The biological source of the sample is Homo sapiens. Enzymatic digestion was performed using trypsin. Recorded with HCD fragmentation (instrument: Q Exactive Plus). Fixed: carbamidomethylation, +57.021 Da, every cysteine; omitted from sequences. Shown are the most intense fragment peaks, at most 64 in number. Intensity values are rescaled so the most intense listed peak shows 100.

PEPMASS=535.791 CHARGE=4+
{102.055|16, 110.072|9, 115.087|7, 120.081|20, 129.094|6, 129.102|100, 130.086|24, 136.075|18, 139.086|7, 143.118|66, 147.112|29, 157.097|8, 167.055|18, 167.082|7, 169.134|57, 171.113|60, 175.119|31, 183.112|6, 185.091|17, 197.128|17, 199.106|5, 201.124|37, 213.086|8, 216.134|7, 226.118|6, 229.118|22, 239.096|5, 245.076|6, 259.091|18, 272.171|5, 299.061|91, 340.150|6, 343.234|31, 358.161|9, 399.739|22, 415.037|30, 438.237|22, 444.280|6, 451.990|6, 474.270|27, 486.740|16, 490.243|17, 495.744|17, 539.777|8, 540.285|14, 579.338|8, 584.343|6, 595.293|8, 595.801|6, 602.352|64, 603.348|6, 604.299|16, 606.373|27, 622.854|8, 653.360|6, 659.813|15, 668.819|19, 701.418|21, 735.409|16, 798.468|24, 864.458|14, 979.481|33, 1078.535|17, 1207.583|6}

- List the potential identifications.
  KSPSGPVKS[+79.9663]PPLSPVGTTPVK, 95%

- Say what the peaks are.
  129.102 y1-H2O | 602.352 y6 | 343.234 y3 | 147.112 y1 | 474.270 b10-H3PO4++ | 130.086 y1-NH3 | 798.468 y8 | 399.739 y8++ | 438.237 internal PSGPV | 701.418 y7 | 579.338 b12-H3PO4++ | 157.097 b3++ | 622.854 b13-H3PO4++ | 216.134 b2 | 444.280 y4 | 584.343 y6-H2O | 653.360 b7 | 199.106 b2-NH3

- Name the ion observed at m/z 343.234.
  mz=343.234; ion=y3; description=the last 3 residues (PVK), charge 1+